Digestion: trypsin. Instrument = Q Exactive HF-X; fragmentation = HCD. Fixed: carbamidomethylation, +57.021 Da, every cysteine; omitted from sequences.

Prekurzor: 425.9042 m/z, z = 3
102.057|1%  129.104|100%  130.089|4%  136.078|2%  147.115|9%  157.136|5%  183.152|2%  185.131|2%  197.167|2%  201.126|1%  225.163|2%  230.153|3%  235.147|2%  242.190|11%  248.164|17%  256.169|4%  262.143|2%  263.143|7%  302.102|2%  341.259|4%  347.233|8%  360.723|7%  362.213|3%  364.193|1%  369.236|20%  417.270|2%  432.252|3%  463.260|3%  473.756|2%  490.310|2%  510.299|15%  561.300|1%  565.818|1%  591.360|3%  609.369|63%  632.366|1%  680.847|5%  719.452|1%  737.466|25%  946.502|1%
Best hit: KVSEAESIAVDK [0.90]
Modifications: none; Elemental formula: C54H94N14O21; Calculated monoisotopic mass: 1274.6718 Da; Precursor error: +14.9 ppm; Explained intensity: 6%; Protein: Protein RecA (recA, A0AAW9K4X1); Species: Carnobacterium maltaromaticum; Observed mass: 1274.691 Da
Peaks accounted for: {"y1-NH3": 130.089, "y1": 147.115, "y2": 262.143, "y4": 432.252, "y6": 632.366}